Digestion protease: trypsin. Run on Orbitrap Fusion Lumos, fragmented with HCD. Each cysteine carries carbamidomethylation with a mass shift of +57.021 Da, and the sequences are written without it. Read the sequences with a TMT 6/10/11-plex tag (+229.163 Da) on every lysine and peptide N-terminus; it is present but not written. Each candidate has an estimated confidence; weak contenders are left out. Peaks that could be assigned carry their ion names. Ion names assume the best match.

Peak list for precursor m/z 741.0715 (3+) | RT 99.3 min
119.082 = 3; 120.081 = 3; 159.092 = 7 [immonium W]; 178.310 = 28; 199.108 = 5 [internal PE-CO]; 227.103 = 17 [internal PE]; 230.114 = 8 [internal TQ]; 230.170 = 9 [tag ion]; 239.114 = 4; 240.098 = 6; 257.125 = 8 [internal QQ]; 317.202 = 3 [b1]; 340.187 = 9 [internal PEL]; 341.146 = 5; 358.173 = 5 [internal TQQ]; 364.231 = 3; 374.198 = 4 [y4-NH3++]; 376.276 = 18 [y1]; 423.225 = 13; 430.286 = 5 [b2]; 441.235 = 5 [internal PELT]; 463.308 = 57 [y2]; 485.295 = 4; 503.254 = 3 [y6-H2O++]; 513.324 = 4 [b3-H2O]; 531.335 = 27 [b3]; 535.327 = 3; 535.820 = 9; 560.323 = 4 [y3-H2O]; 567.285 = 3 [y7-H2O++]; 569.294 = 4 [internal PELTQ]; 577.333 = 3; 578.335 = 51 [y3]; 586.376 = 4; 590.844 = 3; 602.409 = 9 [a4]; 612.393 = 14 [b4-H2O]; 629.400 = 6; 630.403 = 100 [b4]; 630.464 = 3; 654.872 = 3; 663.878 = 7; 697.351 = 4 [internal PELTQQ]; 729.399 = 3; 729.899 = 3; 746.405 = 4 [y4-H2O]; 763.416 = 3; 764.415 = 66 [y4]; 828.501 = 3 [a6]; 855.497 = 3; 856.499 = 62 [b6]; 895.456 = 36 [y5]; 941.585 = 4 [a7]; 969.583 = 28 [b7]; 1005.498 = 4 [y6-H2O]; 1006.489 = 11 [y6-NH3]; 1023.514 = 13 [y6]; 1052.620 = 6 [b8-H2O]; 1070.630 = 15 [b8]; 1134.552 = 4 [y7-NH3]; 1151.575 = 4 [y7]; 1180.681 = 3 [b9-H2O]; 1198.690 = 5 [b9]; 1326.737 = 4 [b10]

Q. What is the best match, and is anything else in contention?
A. SLTVPELTQQMWDSK
How sure: very strong, 99%

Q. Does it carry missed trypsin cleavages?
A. No missed cleavages.